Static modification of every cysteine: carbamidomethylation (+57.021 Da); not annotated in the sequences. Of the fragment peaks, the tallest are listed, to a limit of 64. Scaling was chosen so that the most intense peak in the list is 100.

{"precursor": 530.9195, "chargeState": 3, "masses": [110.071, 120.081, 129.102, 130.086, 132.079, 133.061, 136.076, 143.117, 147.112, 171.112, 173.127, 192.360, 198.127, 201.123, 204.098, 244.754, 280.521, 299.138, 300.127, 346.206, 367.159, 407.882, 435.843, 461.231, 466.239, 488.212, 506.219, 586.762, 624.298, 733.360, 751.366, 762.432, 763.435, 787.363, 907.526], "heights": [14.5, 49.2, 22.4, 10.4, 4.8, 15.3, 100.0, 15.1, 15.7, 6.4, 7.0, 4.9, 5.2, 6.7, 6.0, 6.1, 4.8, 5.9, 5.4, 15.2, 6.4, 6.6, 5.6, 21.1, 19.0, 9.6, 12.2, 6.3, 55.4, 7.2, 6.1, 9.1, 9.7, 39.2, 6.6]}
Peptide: QTEFLNAYYDAQK
Chance of being right: 0.99
Theoretical neutral mass: 1589.7362 Da
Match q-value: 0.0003
Source protein: Glucosylceramidase (SAMN05444388_101372, A0A1M5GE51)
Residues: 106-118
Residues whose order the peaks leave open: Q1-F4, L5-N6, A11-Q12
Annotation:
147.112,y1
346.206,y3
461.231,y4
624.298,y5
787.363,y6
506.219,b4
733.360,b6
129.102,y1-H2O
130.086,y1-NH3
488.212,b4-H2O
120.081,imm(F)
136.076,imm(Y)

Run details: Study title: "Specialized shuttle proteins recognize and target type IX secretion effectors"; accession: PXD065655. Organism(s): Flavobacterium johnsoniae. Recorded for this sample: strain: CJ1827 (streptomycin-resistant derivative of ATCC 17061); material: cell lysate; medium: Casitone Yeast Extract (CYE); extract: anti-GFP co-immunoprecipitation after DSSO cross-linking. Enzyme: trypsin. Instrument for these spectra: Q Exactive Plus. Charge deconvolution was applied to those fragments whose charge was readable.